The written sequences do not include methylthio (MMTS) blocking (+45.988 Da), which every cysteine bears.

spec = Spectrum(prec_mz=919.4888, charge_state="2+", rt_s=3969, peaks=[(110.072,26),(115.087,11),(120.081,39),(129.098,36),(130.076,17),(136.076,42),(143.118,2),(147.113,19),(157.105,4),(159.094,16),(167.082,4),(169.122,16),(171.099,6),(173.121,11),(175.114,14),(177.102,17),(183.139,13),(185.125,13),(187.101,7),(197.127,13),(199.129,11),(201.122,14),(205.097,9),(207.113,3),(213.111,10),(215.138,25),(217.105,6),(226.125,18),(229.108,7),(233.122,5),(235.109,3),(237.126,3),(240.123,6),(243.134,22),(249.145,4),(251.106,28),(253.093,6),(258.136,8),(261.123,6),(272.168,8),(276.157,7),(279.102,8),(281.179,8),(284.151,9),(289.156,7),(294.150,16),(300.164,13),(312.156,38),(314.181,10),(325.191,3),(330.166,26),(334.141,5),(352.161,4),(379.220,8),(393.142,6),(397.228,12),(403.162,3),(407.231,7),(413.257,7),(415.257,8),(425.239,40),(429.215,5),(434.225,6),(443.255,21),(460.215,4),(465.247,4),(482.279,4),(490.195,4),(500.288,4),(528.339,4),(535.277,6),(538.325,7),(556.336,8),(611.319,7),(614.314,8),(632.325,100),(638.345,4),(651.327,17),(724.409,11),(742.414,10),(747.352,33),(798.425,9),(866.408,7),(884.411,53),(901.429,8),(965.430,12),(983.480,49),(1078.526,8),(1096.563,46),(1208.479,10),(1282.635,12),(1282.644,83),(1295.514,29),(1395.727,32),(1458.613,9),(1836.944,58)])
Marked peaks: 147.113 (y1 +K), 276.157 (y2 +E), 434.225 (y4 +GT), 535.277 (y5 +T), 632.325 (y6 +P), 747.352 (y7 +D), 884.411 (y8 +H), 983.480 (y9 +V), 1096.563 (y10 +L), 1282.644 (y11 +W), 1395.727 (y12 +I), 798.425 (y14++ +SI), 243.134 (b2 +EL), 330.166 (b3 +S), 443.255 (b4 +I), 556.336 (b5 +I), 742.414 (b6 +W), 614.314 (y6-H2O), 866.408 (y8-H2O), 312.156 (b3-H2O), 425.239 (b4-H2O), 538.325 (b5-H2O), 724.409 (b6-H2O), 215.138 (a2), 415.257 (a4), 528.339 (a5), 201.122 (int(LS)), 253.093 (int(HD)), 352.161 (int(VHD)), 413.257 (int(IIW)), 465.247 (int(LVHD)), 500.288 (int(SIIW)), 110.072 (H immonium), 159.094 (W immonium)
Likeliest peptide: ELSIIWLVHDPTGTEK
Match confidence: 99%
PTMs: none
Molecular formula: C84H132N20O26
Theoretical neutral mass: 1836.9622 Da
Precursor mass error: +0.5 ppm
Cleavages seen: 13 of 15
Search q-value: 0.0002
Protein: CD276 antigen-like (CD276, A0AAD8CTM3)
Position in protein: 276-291
Order not shown by the fragments: E1-L2, G13-T14

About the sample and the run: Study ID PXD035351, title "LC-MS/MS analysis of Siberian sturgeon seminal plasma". Sampled organism(s): Acipenser baerii. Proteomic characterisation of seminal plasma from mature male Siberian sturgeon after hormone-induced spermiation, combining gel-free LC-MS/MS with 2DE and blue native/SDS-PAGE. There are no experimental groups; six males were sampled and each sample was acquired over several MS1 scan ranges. Sample conditions: material: seminal plasma; treatment: LH-RH injection. Digestion was done with trypsin. These spectra were measured on Orbitrap Exploris 480.